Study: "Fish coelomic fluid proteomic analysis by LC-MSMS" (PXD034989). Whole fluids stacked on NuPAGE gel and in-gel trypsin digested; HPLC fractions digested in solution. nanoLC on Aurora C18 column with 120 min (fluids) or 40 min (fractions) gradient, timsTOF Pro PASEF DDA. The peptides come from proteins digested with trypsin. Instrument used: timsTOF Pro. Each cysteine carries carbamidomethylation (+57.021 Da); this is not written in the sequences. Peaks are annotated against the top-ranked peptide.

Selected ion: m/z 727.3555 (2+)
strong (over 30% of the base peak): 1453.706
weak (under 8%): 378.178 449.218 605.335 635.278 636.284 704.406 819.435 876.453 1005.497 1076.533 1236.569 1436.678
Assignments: y3 +CAK 378.178; y4 +A 449.218; y6 +GE 635.278; b5 605.335; b6 +V 704.406; b7 +D 819.435; b8 +G 876.453; b9 +E 1005.497; b10 +A 1076.533; b11 +C 1236.569; parent 1453.706
Proposed peptide: RATYIVDGEACAK (99%)
Elemental formula: C61H100N18O21S
Monoisotopic mass: 1452.7031 Da
Share of listed intensity explained: 96%
Bonds covered: 7 of 12
Neutral mass: 1452.696 Da
Order not fixed by the main ion series: R1-I5, A12-K13